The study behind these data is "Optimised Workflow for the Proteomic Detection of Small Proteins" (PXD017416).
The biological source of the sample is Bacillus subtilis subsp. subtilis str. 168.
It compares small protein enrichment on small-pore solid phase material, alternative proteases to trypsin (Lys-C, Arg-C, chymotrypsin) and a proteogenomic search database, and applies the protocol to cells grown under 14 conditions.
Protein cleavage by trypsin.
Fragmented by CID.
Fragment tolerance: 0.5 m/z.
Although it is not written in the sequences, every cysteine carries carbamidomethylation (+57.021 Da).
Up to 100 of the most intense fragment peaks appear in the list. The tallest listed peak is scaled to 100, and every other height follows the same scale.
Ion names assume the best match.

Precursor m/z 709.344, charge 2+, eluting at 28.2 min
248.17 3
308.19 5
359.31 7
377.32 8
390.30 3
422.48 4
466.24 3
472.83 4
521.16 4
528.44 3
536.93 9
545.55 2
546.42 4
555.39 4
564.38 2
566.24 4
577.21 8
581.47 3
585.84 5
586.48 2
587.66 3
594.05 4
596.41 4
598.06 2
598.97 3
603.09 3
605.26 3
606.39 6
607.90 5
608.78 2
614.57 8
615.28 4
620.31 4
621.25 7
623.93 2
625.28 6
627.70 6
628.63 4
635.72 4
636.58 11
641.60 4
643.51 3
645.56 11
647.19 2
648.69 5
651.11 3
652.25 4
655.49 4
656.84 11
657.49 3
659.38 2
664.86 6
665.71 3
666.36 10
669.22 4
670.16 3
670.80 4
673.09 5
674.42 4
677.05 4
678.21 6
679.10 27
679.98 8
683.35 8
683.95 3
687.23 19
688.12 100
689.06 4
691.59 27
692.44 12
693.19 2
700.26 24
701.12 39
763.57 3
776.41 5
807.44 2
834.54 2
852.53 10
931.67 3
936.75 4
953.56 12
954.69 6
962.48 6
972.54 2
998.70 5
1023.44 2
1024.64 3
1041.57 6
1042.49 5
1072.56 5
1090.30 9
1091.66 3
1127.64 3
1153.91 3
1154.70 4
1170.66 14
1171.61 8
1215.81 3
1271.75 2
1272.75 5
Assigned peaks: 248.17 -> y2+, 377.32 -> y3+, 852.53 -> y7+, 953.56 -> y8+, 1041.57 -> b9+, 1170.66 -> b10+, 1271.75 -> b11+, 636.58 -> b11++, 359.31 -> y3-H2O+, 834.54 -> y7-H2O+, 536.93 -> y9-H2O++, 606.39 -> b6-NH3+, 1024.64 -> b9-NH3+, 700.26 -> precursor-H2O++, 954.69 -> y8+ isotope, 1171.61 -> b10+ isotope
Top candidate: (carb)-GNLHTGRFDETK (0.85)
Chemical formula: C59H92N20O21; Theoretical neutral mass: 1416.6746 Da; Bonds covered: 5 of 11; From protein: D-alanyl-D-alanine carboxypeptidase DacA (dacA, P08750)